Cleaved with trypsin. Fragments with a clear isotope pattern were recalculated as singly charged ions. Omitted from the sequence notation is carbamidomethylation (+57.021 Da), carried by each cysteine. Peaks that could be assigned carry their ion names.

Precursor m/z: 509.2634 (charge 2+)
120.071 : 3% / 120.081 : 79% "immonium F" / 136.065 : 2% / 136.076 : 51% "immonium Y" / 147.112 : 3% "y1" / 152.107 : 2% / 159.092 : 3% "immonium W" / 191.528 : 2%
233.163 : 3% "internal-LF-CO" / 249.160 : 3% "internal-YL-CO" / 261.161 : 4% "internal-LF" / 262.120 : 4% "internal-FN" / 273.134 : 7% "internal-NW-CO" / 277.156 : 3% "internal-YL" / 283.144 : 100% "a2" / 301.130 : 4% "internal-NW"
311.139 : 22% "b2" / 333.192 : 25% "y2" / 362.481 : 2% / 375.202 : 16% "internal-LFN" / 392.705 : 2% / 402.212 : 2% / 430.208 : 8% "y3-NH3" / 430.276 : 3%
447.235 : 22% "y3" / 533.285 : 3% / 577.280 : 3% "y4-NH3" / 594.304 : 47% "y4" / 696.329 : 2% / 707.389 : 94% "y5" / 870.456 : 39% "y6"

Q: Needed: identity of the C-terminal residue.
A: Lysine, i.e. K.

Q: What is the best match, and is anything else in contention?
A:
1) FYLFNWK (99%)

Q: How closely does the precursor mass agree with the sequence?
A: The theoretical m/z is 509.2633, which gives an error of +0.3 ppm.

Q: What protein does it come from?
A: WD repeat-containing protein 55 homolog (LOC113501471, A0A7E5WE32, Trichoplusia ni), residues 280 to 286.

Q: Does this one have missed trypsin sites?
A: None.